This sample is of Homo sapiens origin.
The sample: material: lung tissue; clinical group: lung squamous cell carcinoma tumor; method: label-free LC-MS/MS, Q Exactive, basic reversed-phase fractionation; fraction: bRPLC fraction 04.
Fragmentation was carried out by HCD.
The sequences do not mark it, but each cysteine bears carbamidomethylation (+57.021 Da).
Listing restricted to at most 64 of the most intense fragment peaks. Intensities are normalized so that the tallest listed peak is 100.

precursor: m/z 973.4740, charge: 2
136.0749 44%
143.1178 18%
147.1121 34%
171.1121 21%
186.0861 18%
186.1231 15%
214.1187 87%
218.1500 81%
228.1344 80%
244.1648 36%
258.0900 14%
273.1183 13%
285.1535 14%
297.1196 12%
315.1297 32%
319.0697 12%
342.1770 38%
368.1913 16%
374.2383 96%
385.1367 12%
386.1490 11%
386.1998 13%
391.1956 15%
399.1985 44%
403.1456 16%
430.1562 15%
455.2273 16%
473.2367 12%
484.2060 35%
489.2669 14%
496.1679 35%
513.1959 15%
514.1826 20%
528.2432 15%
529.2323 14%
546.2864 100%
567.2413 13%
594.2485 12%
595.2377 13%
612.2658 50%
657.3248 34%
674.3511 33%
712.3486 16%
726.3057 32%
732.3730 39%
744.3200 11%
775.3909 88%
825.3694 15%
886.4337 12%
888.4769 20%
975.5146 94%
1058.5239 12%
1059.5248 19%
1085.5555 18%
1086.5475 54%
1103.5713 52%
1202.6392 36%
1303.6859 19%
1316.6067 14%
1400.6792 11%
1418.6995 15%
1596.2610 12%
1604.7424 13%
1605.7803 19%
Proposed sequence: [Carbamyl]-AVQGEDTVQSLTQGDGVAK - near certain, 99%
Matched intensity: 69%
From protein: Complement C3 (C3, P01024)
Protein positions: 390-408
Organism: Homo sapiens
Residues the ladder does not order: A1-V2, G16-V17
Fragment assignments:
int VA-CO	143.1178
y1+	147.1121
int VA	171.1121
int QG	186.0861
a2+	186.1231
b2+	214.1187
y2+	218.1500
int VQ	228.1344
int VQG	285.1535
int QGE-H2O	297.1196
int QGE	315.1297
b3+	342.1770
y4+	374.2383
b4+	399.1985
int GEDT	403.1456
int QGED	430.1562
y5+	489.2669
b5+	528.2432
y6+	546.2864
y7-NH3+	657.3248
y7+	674.3511
b7-H2O+	726.3057
b7+	744.3200
y8+	775.3909
b8-H2O+	825.3694
y9+	888.4769
y10+	975.5146
y11-H2O+	1085.5555
y11-NH3+	1086.5475
y11+	1103.5713
y12+	1202.6392
y13+	1303.6859
b13+	1400.6792
y14+	1418.6995